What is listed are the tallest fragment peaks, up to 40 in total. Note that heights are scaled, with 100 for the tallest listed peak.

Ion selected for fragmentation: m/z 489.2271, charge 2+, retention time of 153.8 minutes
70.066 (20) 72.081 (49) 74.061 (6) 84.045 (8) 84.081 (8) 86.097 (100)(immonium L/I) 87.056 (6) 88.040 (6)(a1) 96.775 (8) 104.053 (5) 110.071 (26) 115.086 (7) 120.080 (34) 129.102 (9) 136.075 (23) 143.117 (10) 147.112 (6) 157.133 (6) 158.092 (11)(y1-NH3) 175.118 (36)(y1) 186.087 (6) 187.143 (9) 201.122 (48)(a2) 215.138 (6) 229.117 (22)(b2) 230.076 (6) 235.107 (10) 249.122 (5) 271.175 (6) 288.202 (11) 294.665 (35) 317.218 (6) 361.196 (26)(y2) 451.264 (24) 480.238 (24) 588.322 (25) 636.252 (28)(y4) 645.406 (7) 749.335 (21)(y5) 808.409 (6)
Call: DLIC(cam)DWR (strong)
Molecular formula: C42H64N12O13S
Calculated monoisotopic mass: 976.4437 Da
Share of listed intensity explained: 42%
Measured neutral mass: 976.440 Da

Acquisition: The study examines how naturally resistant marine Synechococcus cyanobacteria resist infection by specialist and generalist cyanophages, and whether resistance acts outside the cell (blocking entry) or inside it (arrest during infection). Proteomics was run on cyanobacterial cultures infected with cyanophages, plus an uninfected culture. Experimental condition: organism: Synechococcus; treatment: cyanophage infection. Proteolysis: trypsin. MS/MS on Q Exactive, fragmentation by HCD.